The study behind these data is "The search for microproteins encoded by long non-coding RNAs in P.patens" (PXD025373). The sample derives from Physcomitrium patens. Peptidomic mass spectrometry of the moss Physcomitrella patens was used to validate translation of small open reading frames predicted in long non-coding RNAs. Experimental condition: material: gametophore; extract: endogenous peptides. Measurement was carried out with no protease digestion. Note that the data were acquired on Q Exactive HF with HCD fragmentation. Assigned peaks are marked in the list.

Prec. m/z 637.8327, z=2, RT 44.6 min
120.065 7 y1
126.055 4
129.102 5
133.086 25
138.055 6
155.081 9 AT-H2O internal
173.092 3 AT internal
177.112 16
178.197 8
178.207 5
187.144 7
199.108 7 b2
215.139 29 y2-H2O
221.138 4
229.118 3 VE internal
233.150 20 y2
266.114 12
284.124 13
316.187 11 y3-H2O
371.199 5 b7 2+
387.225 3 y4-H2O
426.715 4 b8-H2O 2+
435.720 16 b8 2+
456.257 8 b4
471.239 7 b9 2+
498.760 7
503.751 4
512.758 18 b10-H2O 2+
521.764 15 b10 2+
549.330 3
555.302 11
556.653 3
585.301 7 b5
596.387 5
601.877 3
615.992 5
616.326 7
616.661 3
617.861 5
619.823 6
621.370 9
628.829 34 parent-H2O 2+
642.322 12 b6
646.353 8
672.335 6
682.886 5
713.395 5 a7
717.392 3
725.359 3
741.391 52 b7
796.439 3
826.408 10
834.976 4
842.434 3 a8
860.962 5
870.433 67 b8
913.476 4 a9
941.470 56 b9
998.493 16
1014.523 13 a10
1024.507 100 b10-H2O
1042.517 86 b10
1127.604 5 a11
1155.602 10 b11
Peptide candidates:
1. (ac)-GVTREGVEATLT, 99%
Modified residues: acetylation on the N-terminus
Elemental formula: C53H91N15O21
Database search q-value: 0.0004
Source protein: Bola-like protein (LOC112281802, A0A2K1KNL4)
Protein positions: 2-13
Order not shown by the fragments: G1-V2, T3-R4